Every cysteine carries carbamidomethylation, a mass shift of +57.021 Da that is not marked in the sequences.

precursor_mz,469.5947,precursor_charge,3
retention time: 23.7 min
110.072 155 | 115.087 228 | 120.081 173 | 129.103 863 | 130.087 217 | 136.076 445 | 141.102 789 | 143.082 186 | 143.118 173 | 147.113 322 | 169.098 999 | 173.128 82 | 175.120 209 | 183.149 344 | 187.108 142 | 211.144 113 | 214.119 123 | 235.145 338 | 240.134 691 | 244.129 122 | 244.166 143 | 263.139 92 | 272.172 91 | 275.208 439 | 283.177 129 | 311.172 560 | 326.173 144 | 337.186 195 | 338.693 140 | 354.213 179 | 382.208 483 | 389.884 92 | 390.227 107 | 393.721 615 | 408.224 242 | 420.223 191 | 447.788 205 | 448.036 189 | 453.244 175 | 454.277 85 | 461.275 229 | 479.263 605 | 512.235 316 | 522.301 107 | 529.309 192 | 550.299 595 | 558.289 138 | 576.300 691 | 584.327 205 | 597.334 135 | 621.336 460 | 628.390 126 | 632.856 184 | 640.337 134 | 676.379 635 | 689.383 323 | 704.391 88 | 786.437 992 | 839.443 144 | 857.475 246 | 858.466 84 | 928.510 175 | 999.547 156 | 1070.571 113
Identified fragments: 115.087: int. AA-CO | 129.103: y1-H2O | 130.087: y1-NH3 | 141.102: a2 | 143.082: int. AA | 147.113: y1 | 169.098: b2 | 183.149: int. PI-CO | 187.108: y3-NH3 2+ | 211.144: int. PI | 214.119: int. AAA | 240.134: b3 | 244.129: int. DK | 275.208: y2 | 311.172: int. APAA | 326.173: int. PID | 337.186: b4 | 382.208: int. PAAAA | 389.884: y12 3+ | 393.721: y7 2+ | 408.224: b5 | 461.275: y4 | 479.263: b6 | 512.235: int. PIDAD | 522.301: a7 | 550.299: b7 | 558.289: y5-H2O | 576.300: y5 | 584.327: y12 2+ | 621.336: b8 | 689.383: y6 | 786.437: y7 | 857.475: y8 | 928.510: y9 | 999.547: y10
Candidate sequences:
* APAPAAAAPIDADKK | fairly high
* PAAPAAAAPIDADKK | very low
The order of two neighbouring residues is in doubt.
Modifications: none
Molecular formula: C62H103N17O20
Error: +4.1 ppm
Observed mass: 1405.762 Da
Termini: one end was not made by the enzyme

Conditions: Source species: Burkholderia sp. H5.7(2011). Sample details: strain: SRS-46; genome: SAMN08567954; material: cells; treatment: uranyl nitrate; dose: 1000 µM uranium; time: 1 day; medium: 4 M medium with 0.04% yeast extract. Digestion enzyme: trypsin. Instrument used: Q Exactive.